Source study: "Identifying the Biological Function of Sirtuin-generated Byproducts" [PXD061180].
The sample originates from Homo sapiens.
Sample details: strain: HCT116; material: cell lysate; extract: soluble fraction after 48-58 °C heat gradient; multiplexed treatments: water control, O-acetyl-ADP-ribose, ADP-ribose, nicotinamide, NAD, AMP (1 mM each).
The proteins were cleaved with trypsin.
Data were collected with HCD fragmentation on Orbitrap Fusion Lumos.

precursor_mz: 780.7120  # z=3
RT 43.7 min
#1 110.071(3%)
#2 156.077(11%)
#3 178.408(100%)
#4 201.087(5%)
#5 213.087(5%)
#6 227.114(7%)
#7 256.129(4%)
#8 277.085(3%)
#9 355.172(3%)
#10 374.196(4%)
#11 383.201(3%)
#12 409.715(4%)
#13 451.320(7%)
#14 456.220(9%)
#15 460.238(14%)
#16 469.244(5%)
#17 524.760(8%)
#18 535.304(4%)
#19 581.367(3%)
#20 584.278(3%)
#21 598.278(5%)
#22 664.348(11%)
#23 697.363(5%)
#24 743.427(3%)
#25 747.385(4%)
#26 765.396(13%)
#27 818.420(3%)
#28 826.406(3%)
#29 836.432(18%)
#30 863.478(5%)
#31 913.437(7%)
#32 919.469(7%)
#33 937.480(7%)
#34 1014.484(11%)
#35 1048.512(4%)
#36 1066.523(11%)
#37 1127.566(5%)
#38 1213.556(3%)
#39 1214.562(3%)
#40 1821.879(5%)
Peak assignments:
836.432 b5
765.396 b4
156.077 y1
664.348 b3
1066.523 b7
1014.484 y9
456.220 y4
227.114 y2
913.437 y8
937.480 b6
919.469 b6-18
697.363 y6
1127.566 y10
747.385 b4-18
1048.512 b7-18
535.304 b2
277.085 EM[Oxidation] internal
110.071 immonium H
826.406 y7
1214.562 b8 13C
584.278 y5
1213.556 b8
355.172 y3
818.420 b5-18
Matches:
* [TMTpro]-TEETATEM[Oxidation]LTSELQTQAH [99%]
Elemental formula: C90[13C]7H159N23[15N]2O39S
Error: +0.8 ppm
Intensity explained: 47%
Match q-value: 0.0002
Protein match: A-kinase anchor protein 12 (AKAP12, Q02952)
Position in protein: 1564-1581
Taxon: Homo sapiens
Residues whose order the peaks leave open: T1-E2